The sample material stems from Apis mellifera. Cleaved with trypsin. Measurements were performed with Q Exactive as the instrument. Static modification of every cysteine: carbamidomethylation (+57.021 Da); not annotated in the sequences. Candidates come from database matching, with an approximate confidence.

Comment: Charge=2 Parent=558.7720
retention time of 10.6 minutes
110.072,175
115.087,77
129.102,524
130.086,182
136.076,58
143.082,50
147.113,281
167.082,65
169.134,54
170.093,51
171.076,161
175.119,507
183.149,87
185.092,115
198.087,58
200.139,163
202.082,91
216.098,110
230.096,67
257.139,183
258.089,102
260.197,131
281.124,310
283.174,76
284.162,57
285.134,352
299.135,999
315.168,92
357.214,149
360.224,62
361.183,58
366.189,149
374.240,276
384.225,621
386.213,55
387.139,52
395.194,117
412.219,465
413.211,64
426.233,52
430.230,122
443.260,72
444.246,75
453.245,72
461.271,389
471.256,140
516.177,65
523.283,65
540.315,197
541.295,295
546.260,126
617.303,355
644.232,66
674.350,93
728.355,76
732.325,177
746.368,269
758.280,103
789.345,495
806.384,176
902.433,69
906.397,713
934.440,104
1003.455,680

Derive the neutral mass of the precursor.
1115.529 Da = 2 × (m/z − 1.00728).

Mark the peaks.
* 147.11 = y1
* 360.22 = y3
* 746.37 = y6
* 906.40 = y7
* 1003.46 = y8
* 129.10 = y1-H2O
* 130.09 = y1-NH3
* 471.26 = y4-NH3
* 728.36 = y6-H2O
* 183.15 = a2
* 516.18 = internal PCEE
* 644.23 = internal PCEEQ
* 758.28 = internal PCEEQN

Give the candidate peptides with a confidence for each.
LPCEEQNVK
Confidence: 99%
Other possibilities: none found
Probable second peptide in the scan: GGTLGDAGGAADR, charge 2, m/z 559.27; its peaks: y1 175.12, b3 216.10, y3 361.18, y6 546.26, y7 617.30, y8 732.33, y9 789.35, y10 902.43